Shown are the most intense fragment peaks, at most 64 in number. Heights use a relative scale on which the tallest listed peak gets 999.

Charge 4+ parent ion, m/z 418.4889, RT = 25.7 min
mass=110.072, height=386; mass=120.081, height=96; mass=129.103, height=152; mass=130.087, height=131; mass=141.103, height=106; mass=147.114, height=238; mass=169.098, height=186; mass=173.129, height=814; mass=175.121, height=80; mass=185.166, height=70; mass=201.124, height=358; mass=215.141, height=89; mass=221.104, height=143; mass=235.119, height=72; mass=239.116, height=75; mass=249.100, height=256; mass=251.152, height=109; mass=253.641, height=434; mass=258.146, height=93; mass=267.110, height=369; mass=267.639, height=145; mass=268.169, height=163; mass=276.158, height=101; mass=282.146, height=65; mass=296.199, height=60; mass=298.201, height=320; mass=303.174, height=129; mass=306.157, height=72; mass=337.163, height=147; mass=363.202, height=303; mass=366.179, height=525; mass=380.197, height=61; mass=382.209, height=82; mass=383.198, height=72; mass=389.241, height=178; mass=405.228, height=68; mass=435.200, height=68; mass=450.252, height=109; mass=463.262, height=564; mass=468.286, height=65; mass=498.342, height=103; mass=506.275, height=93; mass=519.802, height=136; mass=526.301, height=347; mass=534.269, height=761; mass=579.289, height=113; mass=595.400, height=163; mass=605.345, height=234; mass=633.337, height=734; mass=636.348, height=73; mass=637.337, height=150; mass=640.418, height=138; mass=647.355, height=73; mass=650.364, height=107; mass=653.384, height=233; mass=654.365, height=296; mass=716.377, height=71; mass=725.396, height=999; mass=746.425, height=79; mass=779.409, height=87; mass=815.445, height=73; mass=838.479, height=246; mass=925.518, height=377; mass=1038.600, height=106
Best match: VEHPAVLSLAQHLEK
Probability correct: 99%
Not ruled out: -
Mods: none | Molecular formula: C75H123N21O22 | Theoretical neutral mass: 1669.9152 Da | Matched intensity: 75% | Cleavages seen: 11 of 14 | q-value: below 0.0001 | From protein: Cysteine desulfurase (DVU_0664, Q72EB4) | Order not shown by the fragments: V1-H3, P4-A5
Identified fragments: 110.072 = imm. H, 129.103 = y1-H2O, 130.087 = y1-NH3, 141.103 = int. PA-CO, 147.114 = y1, 169.098 = int. PA, 201.124 = a2, 235.119 = int. HP, 239.116 = int. EH-CO, 249.100 = int. EH-H2O, 251.152 = int. HL, 258.146 = y2-H2O, 267.110 = int. EH, 267.639 = b5++, 268.169 = int. PAV, 276.158 = y2, 306.157 = int. HPA, 337.163 = int. AQH, 363.202 = y6++, 366.179 = b3, 380.197 = int. HLE, 389.241 = y3, 405.228 = int. HPAV, 435.200 = int. EHPA, 450.252 = int. LAQH, 463.262 = y8++, 468.286 = int. PAVLS, 506.275 = a5, 519.802 = y9++, 526.301 = y4, 534.269 = b5, 605.345 = a6, 633.337 = b6, 636.348 = y5-H2O, 637.337 = y5-NH3, 653.384 = y12++, 654.365 = y5, 725.396 = y6, 746.425 = b7, 815.445 = b8-H2O, 838.479 = y7, 925.518 = y8, 1038.600 = y9

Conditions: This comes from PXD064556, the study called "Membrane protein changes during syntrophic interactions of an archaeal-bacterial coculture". Species in the dataset: Nitratidesulfovibrio vulgaris str. Hildenborough and Methanococcus maripaludis S2. Protease used: trypsin. Spectra were recorded on Orbitrap Exploris 480 using HCD fragmentation.